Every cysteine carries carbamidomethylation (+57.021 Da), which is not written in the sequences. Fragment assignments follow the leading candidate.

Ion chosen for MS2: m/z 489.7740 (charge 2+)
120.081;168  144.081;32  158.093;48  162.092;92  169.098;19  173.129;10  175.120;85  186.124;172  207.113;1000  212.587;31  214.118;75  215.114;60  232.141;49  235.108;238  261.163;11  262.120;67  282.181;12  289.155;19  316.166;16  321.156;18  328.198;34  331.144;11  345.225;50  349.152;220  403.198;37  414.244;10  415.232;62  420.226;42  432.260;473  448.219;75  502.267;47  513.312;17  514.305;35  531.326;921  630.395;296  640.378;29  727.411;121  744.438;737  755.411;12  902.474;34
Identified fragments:
immonium F	120.08
y1-NH3	158.09
y1	175.12
internal NV-CO	186.12
a2	207.11
internal NV	214.12
y2-NH3	215.11
y2	232.14
b2	235.11
internal FN	262.12
a3	321.16
y3-NH3	328.20
b3-H2O	331.14
y3	345.23
b3	349.15
y4-H2O	414.24
y4-NH3	415.23
a4	420.23
y4	432.26
b4	448.22
y5-H2O	513.31
y5-NH3	514.31
y5	531.33
y6	630.40
y7-NH3	727.41
y7	744.44
Assignment: SFNVVSLGR
Probability correct: 0.99
Other contenders: none
Modified residues: none
Monoisotopic mass: 977.5294 Da
Order not shown by the fragments: S1-F2

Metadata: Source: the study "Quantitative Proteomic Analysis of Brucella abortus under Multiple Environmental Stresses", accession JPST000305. In terms of species, the sample is from Brucella abortus. Experimental condition: strain: 104-M; material: cells. The digest was prepared with trypsin. Recorded on Q Exactive.